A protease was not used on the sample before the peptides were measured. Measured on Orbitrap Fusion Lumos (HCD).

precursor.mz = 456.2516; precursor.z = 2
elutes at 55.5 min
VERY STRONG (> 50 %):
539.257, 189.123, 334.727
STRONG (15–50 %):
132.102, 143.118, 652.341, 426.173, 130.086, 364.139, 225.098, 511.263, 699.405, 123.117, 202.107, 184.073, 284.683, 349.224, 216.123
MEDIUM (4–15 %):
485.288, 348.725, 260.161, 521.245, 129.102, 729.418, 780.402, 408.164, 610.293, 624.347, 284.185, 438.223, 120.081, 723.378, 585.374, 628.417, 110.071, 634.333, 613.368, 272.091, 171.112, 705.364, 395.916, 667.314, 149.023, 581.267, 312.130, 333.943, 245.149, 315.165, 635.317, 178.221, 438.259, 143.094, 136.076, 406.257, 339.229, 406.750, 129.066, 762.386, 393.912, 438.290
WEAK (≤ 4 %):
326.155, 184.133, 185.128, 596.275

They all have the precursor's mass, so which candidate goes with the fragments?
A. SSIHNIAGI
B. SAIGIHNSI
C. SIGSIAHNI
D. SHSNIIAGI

D, sequence SHSNIIAGI.

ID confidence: firm
Peak labels:
132.102,y1
189.123,y2
260.161,y3
225.098,b2
312.130,b3
426.173,b4
539.257,b5
652.341,b6
723.378,b7
780.402,b8
171.112,y2-H2O
408.164,b4-H2O
521.245,b5-H2O
634.333,b6-H2O
635.317,b6-NH3
705.364,b7-H2O
762.386,b8-H2O
511.263,a5
624.347,a6
129.066,AG internal
185.128,IA internal
315.165,SNI internal
110.071,imm(H)